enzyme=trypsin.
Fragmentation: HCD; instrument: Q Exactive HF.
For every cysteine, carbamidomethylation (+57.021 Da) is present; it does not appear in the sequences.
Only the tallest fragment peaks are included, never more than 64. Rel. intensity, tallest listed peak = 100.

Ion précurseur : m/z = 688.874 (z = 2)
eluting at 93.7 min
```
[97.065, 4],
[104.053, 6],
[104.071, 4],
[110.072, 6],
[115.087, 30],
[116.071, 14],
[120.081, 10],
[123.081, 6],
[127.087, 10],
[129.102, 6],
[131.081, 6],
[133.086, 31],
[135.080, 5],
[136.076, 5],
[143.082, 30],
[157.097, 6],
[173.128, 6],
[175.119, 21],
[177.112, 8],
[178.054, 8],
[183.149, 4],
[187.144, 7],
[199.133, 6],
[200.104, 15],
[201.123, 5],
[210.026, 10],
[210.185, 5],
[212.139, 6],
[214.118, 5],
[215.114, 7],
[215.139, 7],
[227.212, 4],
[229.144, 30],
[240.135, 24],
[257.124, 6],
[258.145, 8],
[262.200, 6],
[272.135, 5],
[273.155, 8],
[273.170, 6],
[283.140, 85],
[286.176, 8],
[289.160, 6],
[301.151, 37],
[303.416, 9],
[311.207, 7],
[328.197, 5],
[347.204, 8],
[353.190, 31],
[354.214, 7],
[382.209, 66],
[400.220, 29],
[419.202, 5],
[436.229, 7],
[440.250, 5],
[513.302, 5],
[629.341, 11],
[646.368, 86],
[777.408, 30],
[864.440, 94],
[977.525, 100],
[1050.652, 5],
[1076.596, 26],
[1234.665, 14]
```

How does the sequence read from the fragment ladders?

With m/z 688.874 and charge 2+, the precursor has a neutral mass of 1375.733 Da.

y series, C-terminal end first, starting from the mass of water plus a proton (19.018):
y1 175.119: +156.101 = R
y2 289.160: +114.041 = N
y3 436.229: +147.069 = F
y5 646.368: +210.139 = a gap (could be L/I + P, in either order)
y6 777.408: +131.040 = M
y7 864.440: +87.032 = S
y8 977.525: +113.085 = L/I
y9 1076.596: +99.071 = V
y11 1234.665: +158.069 = a gap (could be A + S, or G + T, in either order)
Subtract the last y ion from the whole peptide (MH+): 142.08 = tentatively A + A

b series, N-terminal residue first, counted from a proton (1.007):
b 143.082: +142.075 = tentatively A + A
b 200.104: +57.022 = G
b 301.151: +101.047 = T
b 400.220: +99.069 = V
b 513.302: +113.082 = L/I

Reading, N- to C-terminus: (142.075 Da)GTVLSM(210.139 Da)FNR (unresolved stretches are given as masses). Each L may be isoleucine.

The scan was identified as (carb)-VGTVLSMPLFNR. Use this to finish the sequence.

(carb)-V weighs 142.074, for the gap of 142.075.
PL weighs 210.137, for the gap of 210.139.
Peptide mass: 1375.728 Da (calculated).

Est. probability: 0.90
Identified fragments: 977.525 = y8+; 864.440 = y7+; 646.368 = y5+; 283.140 = b3-H2O+; 382.209 = b4-H2O+; 301.151 = b3+; 143.082 = b1+; 115.087 = a1+; 777.408 = y6+; 400.220 = b4+; 1076.596 = y9+; 240.135 = internal-GTV-H2O; 175.119 = y1+; 200.104 = b2+; 1234.665 = y11+; 629.341 = y5-NH3+; 120.081 = immonium F; 258.145 = internal-GTV; 273.155 = a3+; 436.229 = y3+; 289.160 = y2+; 173.128 = internal-TV-CO; 104.053 = immonium M; 272.135 = y2-NH3+; 419.202 = y3-NH3+; 513.302 = b5+; 201.123 = internal-TV